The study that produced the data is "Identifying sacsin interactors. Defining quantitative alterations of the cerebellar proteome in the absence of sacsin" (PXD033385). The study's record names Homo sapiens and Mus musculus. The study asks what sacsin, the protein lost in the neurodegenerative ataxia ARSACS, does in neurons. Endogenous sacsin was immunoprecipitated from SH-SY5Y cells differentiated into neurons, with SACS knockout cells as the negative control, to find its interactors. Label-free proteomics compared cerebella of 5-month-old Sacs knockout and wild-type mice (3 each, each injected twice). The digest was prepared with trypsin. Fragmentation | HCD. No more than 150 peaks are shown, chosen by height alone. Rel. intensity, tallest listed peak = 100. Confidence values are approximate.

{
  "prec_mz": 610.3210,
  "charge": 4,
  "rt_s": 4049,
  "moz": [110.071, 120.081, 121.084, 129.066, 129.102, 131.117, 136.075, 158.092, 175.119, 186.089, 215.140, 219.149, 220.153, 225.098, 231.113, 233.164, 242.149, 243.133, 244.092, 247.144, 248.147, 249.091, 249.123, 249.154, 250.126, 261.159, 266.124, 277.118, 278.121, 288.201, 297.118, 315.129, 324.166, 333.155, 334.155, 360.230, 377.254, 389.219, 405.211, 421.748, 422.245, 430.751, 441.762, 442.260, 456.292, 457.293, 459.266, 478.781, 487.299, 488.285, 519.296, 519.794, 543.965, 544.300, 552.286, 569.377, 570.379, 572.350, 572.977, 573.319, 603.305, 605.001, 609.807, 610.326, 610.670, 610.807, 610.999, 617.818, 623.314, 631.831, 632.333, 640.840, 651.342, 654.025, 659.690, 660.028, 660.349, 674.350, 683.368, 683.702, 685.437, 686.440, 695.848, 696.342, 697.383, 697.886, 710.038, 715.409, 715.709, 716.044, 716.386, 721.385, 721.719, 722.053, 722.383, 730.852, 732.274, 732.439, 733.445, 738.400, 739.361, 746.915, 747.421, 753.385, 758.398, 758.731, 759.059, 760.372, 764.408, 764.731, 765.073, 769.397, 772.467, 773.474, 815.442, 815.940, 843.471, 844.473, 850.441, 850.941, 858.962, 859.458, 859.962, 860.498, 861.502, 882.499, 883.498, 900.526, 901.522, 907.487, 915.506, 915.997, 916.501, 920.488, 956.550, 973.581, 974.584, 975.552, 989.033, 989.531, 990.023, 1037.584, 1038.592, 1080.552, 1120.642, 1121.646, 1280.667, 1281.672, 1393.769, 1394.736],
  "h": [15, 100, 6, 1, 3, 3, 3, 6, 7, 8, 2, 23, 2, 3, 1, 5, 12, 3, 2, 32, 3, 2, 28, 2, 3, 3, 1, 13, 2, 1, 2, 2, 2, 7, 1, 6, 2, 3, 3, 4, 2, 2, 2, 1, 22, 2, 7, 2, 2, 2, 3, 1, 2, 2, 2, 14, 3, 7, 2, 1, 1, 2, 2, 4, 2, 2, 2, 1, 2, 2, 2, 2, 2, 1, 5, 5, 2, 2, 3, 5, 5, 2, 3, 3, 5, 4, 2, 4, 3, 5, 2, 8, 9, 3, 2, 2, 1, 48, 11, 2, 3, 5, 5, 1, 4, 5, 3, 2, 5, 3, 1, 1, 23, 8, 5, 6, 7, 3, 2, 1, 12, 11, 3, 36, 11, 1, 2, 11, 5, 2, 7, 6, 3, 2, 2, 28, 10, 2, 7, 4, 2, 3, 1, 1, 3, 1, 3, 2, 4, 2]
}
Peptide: FENAFLSHVIS[Formyl]QHQSLLGNIR
Probability correct: 0.85
Competing matches: another sequence or form (0.15)
PTMs: formylation on S11 | Error: +1.9 ppm | Backbone bonds with an ion: 19 of 20 | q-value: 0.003 | Protein: ATP synthase F(1) complex subunit alpha, mitochondrial (Atp5f1a, Q03265) | Location: 507-527 | Taxon: Mus musculus | Order not shown by the fragments: G18-N19
Matched peaks: y1 at 175.119; y2 at 288.201; y4 at 459.266; y5 at 572.350; y6 at 685.437; y7 at 772.467; y8 at 900.526; y9 at 1037.584; y9^2 at 519.296; y10^3 at 389.219; y11 at 1280.667; y11^2 at 640.840; y12 at 1393.769; y12^2 at 697.383; y13^2 at 746.915; y14^2 at 815.442; y14^3 at 543.965; y15^2 at 858.962; y15^3 at 572.977; y16^2 at 915.506; y17^2 at 989.033; y17^3 at 659.690; y18^3 at 683.368; y19^3 at 721.385; y20^3 at 764.408; b2 at 277.118; y1-NH3 at 158.092; y8-NH3 at 883.498; y8-H2O^2 at 441.762; y11-H2O^2 at 631.831; y13-NH3^2 at 738.400; y15-NH3^2 at 850.441; a2 at 249.123; int(NA) at 186.089; int(SH) at 225.098; int(FL-CO) at 233.164; int(EN) at 244.092; int(FL) at 261.159; int(QH) at 266.124; int(ENA-H2O) at 297.118; int(ENA) at 315.129; int(SHV) at 324.166; int(NAF) at 333.155; H immonium at 110.071; F immonium at 120.081; F immonium isotope at 121.084; a2 isotope at 250.126; b2 isotope at 278.121; y8-H2O^2 isotope at 442.260; y9^2 isotope at 519.794; y14^3 isotope at 544.300; y11-H2O^2 isotope at 632.333; y17^3 isotope at 660.028; y18^3 isotope at 683.702; y6 isotope at 686.440; y12^2 isotope at 697.886; y19^3 isotope at 721.719; y19^3 2nd isotope at 722.053; y19^3 3rd isotope at 722.383; y13^2 isotope at 747.421; y7 isotope at 773.474; y14^2 isotope at 815.940; y15-NH3^2 isotope at 850.941; y15^2 isotope at 859.458; y15^2 2nd isotope at 859.962; y8 isotope at 901.522; y17^2 isotope at 989.531; y9 isotope at 1038.592; y11 isotope at 1281.672